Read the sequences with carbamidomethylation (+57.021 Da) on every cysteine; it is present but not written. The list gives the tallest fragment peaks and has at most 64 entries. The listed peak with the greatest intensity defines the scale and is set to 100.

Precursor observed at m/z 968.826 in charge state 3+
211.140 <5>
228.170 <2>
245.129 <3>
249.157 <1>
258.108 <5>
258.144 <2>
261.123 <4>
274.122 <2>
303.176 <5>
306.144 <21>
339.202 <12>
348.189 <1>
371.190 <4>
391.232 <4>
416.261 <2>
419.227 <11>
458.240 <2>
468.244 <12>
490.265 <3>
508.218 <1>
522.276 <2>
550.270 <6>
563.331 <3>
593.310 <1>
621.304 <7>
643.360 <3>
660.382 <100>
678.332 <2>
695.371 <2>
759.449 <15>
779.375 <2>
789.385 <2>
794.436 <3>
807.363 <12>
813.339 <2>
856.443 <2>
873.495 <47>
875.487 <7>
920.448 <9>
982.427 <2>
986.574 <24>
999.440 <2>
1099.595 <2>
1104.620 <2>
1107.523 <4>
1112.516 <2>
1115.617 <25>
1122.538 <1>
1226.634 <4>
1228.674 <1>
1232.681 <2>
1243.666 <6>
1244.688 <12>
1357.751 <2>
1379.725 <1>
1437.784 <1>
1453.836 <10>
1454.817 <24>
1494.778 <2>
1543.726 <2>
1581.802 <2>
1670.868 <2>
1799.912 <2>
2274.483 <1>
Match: AAYLMAGELWEDTPLQEINVPFLQR, probability 99%
Modified residues: none
Chemical formula: C133H202N32O39S
Calculated mass: 2903.4528 Da
Explained intensity: 78%
Bonds covered: 17 of 24
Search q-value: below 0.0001
Residues the ladder does not order: A1-Y3, W10-T13, P14-L15, Q24-R25
Peaks accounted for: 660.382 y5 | 873.495 y7 | 1115.617 y9 | 986.574 y8 | 306.144 b3 | 759.449 y6 | 339.202 int PLQ | 807.363 b8 | 468.244 int PLQE | 419.227 b4 | 1453.836 y12 | 920.448 b9 | 621.304 b6 | 550.270 b5 | 1243.666 y10 | 258.108 int QE | 303.176 y2 | 391.232 a4 | 371.190 int LQE | 1226.634 y10-NH3 | 643.360 y5-NH3 | 245.129 int LM | 563.331 y4 | 416.261 y3 | 678.332 b7 | 779.375 a8 | 695.371 int PLQEIN | 522.276 a5 | 458.240 int NVPF | 593.310 a6 | 348.189 int AYL

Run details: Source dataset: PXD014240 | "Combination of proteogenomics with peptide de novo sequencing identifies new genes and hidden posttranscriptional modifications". organism=Sordaria macrospora. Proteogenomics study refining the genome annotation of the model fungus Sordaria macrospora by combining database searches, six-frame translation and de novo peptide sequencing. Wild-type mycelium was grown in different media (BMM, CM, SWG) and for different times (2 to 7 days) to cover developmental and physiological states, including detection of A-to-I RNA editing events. The sample: strain: R19027 (wild type); genotype: wild type; genome: PRJNA391581; material: mycelium; time: 7 days; medium: BMM liquid medium; method: trypsin digestion, pH 8. Protein digestion was performed with trypsin.